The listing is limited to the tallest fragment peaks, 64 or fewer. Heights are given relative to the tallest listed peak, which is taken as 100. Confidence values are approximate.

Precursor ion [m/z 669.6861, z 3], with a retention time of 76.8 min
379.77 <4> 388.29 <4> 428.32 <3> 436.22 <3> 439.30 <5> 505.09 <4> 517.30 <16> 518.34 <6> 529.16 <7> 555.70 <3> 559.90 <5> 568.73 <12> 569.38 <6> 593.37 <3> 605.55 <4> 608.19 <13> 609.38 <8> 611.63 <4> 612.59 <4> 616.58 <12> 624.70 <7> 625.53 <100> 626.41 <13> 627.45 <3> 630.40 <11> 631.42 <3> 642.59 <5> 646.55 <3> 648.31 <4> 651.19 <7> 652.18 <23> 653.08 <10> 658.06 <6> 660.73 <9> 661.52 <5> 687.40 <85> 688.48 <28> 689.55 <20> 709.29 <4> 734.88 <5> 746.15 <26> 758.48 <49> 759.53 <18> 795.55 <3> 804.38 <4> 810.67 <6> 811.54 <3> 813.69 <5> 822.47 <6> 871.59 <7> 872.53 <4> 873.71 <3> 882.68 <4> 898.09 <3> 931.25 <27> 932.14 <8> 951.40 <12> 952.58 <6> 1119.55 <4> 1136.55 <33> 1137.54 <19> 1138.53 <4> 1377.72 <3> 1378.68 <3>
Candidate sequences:
#1 YPEFATLEGQLAGIEQLK, high, 99%
Mass error: +0.2 ppm
Explained intensity: 72%
Backbone bonds with an ion: 11 of 17
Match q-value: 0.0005
Measured neutral mass: 2006.036 Da
Peak labels: {"379.77": "y7^2", "388.29": "y3", "517.30": "y4", "518.34": "y4 13C", "568.73": "b10^2", "593.37": "y11^2", "608.19": "b5", "616.58": "b11-H2O^2", "625.53": "b11^2", "630.40": "y5", "631.42": "y5 13C", "660.73": "b12^2", "687.40": "y6", "688.48": "y6 13C", "709.29": "b6", "746.15": "b14^2", "758.48": "y7", "759.53": "y7 13C", "804.38": "b7-H2O", "822.47": "b7", "871.59": "y8", "872.53": "y8 13C", "931.25": "b17^2", "951.40": "b8", "952.58": "b8 13C", "1119.55": "b10-NH3", "1136.55": "b10", "1137.54": "b10 13C", "1377.72": "b13", "1378.68": "b13 13C"}

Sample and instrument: The protease here was trypsin. Recorded with CID fragmentation (instrument: LTQ Orbitrap Velos). Low-resolution MS/MS; allow 0.5 m/z on fragment masses.